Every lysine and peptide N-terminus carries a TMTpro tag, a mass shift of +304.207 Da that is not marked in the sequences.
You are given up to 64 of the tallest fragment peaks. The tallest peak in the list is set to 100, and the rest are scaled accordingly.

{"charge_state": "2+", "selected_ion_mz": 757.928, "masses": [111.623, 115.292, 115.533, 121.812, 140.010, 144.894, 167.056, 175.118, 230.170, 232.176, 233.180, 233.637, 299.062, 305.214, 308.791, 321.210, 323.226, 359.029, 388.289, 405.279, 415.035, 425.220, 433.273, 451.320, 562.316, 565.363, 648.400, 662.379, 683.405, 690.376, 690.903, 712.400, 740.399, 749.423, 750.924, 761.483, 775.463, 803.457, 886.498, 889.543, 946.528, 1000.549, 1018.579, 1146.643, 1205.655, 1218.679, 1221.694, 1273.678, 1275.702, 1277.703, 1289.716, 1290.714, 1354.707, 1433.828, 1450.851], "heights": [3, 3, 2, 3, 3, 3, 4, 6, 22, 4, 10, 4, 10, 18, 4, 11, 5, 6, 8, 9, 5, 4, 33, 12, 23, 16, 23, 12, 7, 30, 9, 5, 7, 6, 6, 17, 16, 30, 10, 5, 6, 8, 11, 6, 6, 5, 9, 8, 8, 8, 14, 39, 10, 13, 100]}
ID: QEQLM[+15.9949]NK, high
Modified residues: oxidation on M5
Calculated mass: 1513.8420 Da
Matched intensity: 41%
Backbone bonds with an ion: 6 of 6
Protein's organism: Mus musculus
Order taken from the database: none
Annotated peaks: 305.214 = whole tag, 405.279 = a1, 433.273 = b1, 451.320 = y1, 562.316 = b2, 565.363 = y2, 648.400 = y3-CH4SO, 662.379 = a3, 690.376 = b3, 712.400 = y3, 761.483 = y4-CH4SO, 775.463 = a4, 803.457 = b4, 886.498 = b5-CH4SO, 889.543 = y5-CH4SO, 1018.579 = y6-CH4SO

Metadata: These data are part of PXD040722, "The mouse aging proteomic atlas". The sample analysed here came from Mus musculus. Recorded for this sample: strain: C57BL/6J; genotype: wild type; mixed in run: ages 6, 15, 24 and 30 months. Digestion protease: trypsin. Instrument: Orbitrap Fusion Lumos.